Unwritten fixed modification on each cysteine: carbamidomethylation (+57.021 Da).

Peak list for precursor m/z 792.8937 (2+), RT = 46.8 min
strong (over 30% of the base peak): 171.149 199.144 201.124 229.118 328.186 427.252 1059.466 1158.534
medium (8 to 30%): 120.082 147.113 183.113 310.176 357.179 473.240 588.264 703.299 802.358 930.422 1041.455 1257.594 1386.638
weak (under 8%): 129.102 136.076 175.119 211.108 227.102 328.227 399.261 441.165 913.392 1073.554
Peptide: VVEVVEQVDDYYK
Chance of being right: 0.99
Other possibilities: none close
Calculated mass: 1583.7719 Da
Mass error: +0.6 ppm
Cleavages seen: 11 of 12
Measured neutral mass: 1583.773 Da
Ion assignments: 129.102: y1-H2O, 136.076: Y immonium, 147.113: y1, 171.149: a2, 199.144: b2, 201.124: internal VE-CO, 211.108: internal VE-H2O, 229.118: internal VE, 310.176: y2, 328.186: b3, 357.179: internal VEQ, 399.261: a4, 427.252: b4, 473.240: y3, 588.264: y4, 703.299: y5, 802.358: y6, 913.392: y7-NH3, 930.422: y7, 1041.455: y8-H2O, 1059.466: y8, 1158.534: y9, 1257.594: y10, 1386.638: y11

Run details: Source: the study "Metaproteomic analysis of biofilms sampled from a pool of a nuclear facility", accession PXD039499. Sample conditions: organism: biofilm bacterial community (Sphingomonas, Caulobacter, Acidovorax); material: biofilm scraped from pool wall; setting: storage pool for radioactive materials in a nuclear facility. Enzymatic digestion was performed using trypsin. Spectrometer: Q Exactive HF.